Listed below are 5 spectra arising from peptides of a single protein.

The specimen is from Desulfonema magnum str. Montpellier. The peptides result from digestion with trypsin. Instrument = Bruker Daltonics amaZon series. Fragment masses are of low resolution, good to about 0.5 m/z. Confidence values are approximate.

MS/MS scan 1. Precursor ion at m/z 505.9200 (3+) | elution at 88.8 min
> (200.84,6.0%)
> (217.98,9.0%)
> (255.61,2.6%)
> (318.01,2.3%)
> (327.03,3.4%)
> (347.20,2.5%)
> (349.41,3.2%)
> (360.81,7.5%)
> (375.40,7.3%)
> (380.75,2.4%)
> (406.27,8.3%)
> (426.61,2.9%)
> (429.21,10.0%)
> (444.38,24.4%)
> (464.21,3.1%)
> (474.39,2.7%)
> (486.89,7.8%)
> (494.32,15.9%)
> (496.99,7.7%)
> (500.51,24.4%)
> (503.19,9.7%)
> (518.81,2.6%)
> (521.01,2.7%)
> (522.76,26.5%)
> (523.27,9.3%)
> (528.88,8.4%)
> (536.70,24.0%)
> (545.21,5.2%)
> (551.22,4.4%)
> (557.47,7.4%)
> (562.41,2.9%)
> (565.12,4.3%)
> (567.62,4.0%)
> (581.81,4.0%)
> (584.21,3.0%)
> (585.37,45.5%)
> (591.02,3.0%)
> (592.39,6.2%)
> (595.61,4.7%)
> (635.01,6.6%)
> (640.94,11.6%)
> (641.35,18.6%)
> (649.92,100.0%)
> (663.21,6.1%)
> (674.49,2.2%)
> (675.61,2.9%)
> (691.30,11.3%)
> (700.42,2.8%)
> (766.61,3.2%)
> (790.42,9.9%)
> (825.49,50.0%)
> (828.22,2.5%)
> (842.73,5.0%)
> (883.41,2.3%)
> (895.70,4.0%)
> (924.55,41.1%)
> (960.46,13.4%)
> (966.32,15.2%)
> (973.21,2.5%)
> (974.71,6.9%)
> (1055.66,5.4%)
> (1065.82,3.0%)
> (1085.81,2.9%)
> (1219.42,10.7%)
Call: GC(cam)ENMVHMIGVIR [99%]
Peaks accounted for: 649.92 = y11 2+, 825.49 = y7, 585.37 = y10 2+, 924.55 = y8, 444.38 = y4, 536.70 = b9 2+, 640.94 = y11-H2O 2+, 691.30 = b6, 217.98 = b2, 557.47 = y5, 1055.66 = y9, 347.20 = b3, 828.22 = b7

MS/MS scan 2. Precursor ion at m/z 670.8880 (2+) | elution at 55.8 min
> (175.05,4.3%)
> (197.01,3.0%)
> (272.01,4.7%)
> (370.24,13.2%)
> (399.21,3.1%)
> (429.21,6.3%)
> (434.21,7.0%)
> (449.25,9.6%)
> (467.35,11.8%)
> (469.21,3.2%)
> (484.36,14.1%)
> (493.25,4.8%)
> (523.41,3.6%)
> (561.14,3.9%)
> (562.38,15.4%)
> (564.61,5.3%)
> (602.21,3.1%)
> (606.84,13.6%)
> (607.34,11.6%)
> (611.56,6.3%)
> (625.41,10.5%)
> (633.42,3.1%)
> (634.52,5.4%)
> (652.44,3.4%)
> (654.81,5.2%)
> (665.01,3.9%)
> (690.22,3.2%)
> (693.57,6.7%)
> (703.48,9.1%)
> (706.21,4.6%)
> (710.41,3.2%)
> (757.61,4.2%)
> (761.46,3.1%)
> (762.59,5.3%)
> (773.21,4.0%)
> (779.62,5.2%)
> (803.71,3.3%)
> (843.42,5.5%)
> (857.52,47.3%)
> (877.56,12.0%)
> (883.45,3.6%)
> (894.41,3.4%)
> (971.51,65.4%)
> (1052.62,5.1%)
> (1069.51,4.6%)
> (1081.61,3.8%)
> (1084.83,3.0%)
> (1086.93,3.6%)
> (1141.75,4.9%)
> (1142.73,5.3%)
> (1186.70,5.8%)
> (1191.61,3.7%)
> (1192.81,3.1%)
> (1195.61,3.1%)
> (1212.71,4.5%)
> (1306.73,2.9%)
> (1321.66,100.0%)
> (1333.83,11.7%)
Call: KAGINPVVC(cam)INR [99%]
Peaks accounted for: 971.51 = y8, 857.52 = y7, 562.38 = y4, 484.36 = b5, 606.84 = y11 2+, 370.24 = b4, 467.35 = b5-NH3, 762.59 = b8-NH3, 779.62 = b8, 1052.62 = b10, 1141.75 = y10, 1212.71 = y11, 175.05 = y1, 652.44 = a7, 1195.61 = y11-NH3, 761.46 = b8-H2O

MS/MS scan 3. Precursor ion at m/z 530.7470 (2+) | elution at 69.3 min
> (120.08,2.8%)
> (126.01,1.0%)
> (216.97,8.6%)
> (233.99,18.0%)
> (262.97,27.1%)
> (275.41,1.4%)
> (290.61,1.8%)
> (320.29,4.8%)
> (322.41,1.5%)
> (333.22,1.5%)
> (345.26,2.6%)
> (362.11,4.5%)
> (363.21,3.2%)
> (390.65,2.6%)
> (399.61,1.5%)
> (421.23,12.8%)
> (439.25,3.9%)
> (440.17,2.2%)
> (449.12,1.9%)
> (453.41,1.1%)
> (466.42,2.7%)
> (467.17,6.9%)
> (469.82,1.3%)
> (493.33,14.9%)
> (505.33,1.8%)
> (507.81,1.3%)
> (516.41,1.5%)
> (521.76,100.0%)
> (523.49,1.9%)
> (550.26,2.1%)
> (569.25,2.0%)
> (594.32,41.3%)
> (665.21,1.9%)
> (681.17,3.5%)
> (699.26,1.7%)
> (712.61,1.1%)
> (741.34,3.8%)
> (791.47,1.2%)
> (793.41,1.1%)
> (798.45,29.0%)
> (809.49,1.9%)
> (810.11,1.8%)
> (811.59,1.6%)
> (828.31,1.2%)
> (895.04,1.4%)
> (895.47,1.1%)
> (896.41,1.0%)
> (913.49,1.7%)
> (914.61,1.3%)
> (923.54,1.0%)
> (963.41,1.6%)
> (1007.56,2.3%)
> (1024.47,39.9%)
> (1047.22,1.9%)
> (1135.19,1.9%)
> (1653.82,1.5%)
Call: FDGFTMQSK [99%]
Peaks accounted for: 521.76 = parent-H2O 2+, 594.32 = y5, 798.45 = y7, 262.97 = b2, 233.99 = y2, 493.33 = y4, 216.97 = y2-NH3, 467.17 = b4, 320.29 = b3, 362.11 = y3, 439.25 = a4, 741.34 = y6, 681.17 = b6-H2O, 390.65 = y7-H2O 2+, 345.26 = y3-NH3, 550.26 = b5-H2O

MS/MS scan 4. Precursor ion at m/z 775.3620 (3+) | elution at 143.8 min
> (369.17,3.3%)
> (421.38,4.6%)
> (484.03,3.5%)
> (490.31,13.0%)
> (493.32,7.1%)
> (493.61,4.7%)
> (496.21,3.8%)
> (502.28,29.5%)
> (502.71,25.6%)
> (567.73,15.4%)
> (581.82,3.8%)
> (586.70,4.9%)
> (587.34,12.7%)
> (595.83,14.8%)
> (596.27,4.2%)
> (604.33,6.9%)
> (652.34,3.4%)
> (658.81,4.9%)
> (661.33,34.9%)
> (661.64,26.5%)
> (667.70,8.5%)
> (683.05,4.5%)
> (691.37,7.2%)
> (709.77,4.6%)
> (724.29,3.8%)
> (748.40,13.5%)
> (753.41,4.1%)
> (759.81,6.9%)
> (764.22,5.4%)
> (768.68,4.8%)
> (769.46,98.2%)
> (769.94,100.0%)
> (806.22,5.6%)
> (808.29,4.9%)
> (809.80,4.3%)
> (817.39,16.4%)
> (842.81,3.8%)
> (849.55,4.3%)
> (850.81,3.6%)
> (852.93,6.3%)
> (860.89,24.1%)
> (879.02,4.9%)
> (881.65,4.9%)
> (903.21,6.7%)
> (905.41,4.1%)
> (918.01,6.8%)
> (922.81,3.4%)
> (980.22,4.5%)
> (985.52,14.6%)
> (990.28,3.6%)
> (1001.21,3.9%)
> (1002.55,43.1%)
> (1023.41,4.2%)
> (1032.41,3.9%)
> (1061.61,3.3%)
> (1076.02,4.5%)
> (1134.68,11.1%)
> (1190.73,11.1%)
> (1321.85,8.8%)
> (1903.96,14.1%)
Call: FLC(cam)PC(cam)AGAISLMPGTGSNPAFR [99%]
Peaks accounted for: 769.46 = parent-H2O 3+, 661.33 = b12 2+, 502.28 = y10 2+, 860.89 = b17 2+, 817.39 = b16 2+, 567.73 = y11 2+, 595.83 = b11 2+, 985.52 = y10-H2O, 1903.96 = y19, 748.40 = y7, 490.31 = y4, 1190.73 = b11, 1134.68 = y11, 667.70 = y13 2+, 691.37 = y6, 759.81 = y15 2+, 604.33 = y5, 918.01 = b18 2+, 421.38 = b3, 849.55 = y8, 1032.41 = y20 2+, 724.29 = y14 2+, 652.34 = b12-H2O 2+

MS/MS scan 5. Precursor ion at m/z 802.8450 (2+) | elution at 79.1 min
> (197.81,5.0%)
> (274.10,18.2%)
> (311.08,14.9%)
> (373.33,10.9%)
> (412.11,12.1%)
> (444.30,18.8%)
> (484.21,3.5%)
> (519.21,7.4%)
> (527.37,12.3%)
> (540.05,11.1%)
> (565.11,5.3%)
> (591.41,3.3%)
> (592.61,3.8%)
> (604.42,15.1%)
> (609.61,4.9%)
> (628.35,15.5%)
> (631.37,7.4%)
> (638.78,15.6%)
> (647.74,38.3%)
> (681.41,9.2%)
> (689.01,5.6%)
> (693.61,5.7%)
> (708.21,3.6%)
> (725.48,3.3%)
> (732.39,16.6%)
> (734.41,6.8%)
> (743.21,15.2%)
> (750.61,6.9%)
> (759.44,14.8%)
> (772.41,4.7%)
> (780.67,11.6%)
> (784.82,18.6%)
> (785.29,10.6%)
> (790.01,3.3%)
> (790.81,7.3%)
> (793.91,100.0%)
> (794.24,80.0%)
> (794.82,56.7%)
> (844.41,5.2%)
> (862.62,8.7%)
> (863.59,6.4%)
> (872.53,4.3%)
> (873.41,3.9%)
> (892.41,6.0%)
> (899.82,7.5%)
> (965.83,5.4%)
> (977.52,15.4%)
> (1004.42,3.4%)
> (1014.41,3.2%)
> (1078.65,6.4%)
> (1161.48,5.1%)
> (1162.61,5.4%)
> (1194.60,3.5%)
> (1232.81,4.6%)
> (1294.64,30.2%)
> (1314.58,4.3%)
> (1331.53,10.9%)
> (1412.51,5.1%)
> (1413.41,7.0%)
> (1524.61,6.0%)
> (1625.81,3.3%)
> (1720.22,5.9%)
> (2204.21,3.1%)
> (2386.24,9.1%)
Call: FYTDTDEEC(cam)AVVR [99%]
Peaks accounted for: 793.91 = parent-H2O 2+, 647.74 = y11 2+, 1294.64 = y11, 444.30 = y4, 274.10 = y2, 638.78 = y11-H2O 2+, 628.35 = b5, 977.52 = y8, 743.21 = b6, 604.42 = y5, 311.08 = b2, 527.37 = b4, 412.11 = b3, 540.05 = y9 2+, 1331.53 = b11, 373.33 = y3, 862.62 = y7, 1078.65 = y9, 1412.51 = b12-H2O, 1161.48 = b9, 872.53 = b7, 1314.58 = b11-NH3

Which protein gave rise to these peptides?
Formate-tetrahydrofolate ligase (fhs, A0A975BTN9).

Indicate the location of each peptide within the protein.
FDGFTMQSK (207-215), GCENMVHMIGVIR (386-398), KAGINPVVCINR (399-410), FYTDTDEECAVVR (411-423), FLCPCAGAISLMPGTGSNPAFR (551-572).

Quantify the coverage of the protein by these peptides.
They account for 69 of the protein's 587 residues (12%).